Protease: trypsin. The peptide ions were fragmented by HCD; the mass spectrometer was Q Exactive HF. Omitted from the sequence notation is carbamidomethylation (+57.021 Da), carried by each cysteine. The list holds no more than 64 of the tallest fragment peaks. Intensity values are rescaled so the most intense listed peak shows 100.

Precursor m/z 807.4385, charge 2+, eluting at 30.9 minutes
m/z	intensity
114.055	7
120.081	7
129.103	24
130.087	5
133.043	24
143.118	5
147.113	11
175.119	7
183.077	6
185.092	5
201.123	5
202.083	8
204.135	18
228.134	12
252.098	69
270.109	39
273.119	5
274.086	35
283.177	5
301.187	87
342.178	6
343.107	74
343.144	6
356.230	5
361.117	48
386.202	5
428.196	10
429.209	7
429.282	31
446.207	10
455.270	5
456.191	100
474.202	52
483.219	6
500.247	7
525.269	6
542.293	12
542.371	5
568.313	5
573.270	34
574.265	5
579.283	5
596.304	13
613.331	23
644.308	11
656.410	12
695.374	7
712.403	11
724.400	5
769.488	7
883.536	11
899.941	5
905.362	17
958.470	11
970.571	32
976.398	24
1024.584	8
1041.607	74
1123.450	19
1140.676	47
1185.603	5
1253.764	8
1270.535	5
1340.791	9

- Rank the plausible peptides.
  (+42.01)-ACSLVASNLNLKPGK (very high, 99%)

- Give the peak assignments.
  147.113 (y1); 204.135 (y2); 301.187 (y3); 429.282 (y4); 542.371 (y5); 656.410 (y6); 769.488 (y7); 883.536 (y8); 970.571 (y9); 1041.607 (y10); 1140.676 (y11); 1253.764 (y12); 1340.791 (y13); 114.055 (b1); 274.086 (b2); 361.117 (b3); 474.202 (b4); 573.270 (b5); 644.308 (b6); 958.470 (b9); 1185.603 (b11); 129.103 (y1-H2O); 130.087 (y1-NH3); 283.177 (y3-H2O); 1024.584 (y10-NH3); 343.107 (b3-H2O); 456.191 (b4-H2O); 446.207 (a4); 201.123 (internal SL); 202.083 (internal SN); 228.134 (internal NL); 273.119 (internal ASN); 342.178 (internal NLN); 356.230 (internal NLK); 386.202 (internal ASNL); 429.209 (internal SNLN); 133.043 (imm(C(cam)))

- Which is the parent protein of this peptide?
  Galectin (LGALS1, A0A8M1GP61, Ursus maritimus), residues 2 to 16; the same sequence is also encoded elsewhere (other genes: 1).